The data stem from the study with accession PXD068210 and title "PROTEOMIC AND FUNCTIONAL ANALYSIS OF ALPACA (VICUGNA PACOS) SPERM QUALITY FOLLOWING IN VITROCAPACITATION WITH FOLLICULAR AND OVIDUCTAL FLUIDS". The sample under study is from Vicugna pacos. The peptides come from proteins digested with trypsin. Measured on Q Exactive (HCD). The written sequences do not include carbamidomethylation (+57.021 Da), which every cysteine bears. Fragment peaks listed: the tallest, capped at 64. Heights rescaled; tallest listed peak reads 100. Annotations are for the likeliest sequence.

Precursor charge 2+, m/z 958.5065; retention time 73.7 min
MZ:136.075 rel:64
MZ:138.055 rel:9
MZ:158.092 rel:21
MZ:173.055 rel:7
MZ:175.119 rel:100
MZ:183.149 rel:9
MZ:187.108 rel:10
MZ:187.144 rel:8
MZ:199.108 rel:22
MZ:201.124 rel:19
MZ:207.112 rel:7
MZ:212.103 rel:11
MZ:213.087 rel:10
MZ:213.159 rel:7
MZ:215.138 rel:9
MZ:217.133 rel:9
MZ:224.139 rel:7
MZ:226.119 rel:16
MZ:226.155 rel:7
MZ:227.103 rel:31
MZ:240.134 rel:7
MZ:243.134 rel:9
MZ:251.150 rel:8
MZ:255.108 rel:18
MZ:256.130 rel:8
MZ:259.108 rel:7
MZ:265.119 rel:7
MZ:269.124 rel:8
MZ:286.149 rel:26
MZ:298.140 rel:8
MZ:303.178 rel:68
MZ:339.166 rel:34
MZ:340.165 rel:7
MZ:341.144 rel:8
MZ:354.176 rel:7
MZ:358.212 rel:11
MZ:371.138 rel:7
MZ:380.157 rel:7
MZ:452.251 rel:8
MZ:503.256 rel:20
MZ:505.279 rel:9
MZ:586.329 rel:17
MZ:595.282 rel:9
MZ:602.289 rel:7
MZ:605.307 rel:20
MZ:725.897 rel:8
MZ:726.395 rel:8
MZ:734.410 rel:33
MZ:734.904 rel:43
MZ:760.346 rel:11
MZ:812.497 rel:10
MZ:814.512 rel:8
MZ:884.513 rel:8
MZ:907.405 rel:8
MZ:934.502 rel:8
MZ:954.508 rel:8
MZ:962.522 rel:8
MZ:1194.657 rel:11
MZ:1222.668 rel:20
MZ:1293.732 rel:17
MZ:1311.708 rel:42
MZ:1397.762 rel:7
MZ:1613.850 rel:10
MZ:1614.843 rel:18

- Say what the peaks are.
  - 175.12: y1 +R
- 303.18: y2 +Q
- 595.28: y4 +YE
- 954.51: y7 +FLV
- 1311.71: y10 +PFL
- 734.41: y11++ +R
- 605.31: b5
- 962.52: b8 +PFL
- 1222.67: b10 +FL
- 1613.85: b13 +VYE
- 158.09: y1-NH3
- 286.15: y2-NH3
- 725.90: y11-NH3++
- 207.11: a2
- 187.11: internal SV
- 213.16: internal LV
- 358.21: internal PFL
- 505.28: internal PFLF
- 136.08: imm(Y)
- 726.40: y11-NH3++ 13C
- 1614.84: b13 13C

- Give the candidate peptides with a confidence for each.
  FSVDRPFLFLVYEQR
Certainty: 99%

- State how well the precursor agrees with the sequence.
  -0.4 ppm, based on a calculated m/z of 958.5069.

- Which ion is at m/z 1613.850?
  Peak at m/z 1613.850, assigned b13: the first 13 residues (FSVDRPFLFLVYE), charge 1+.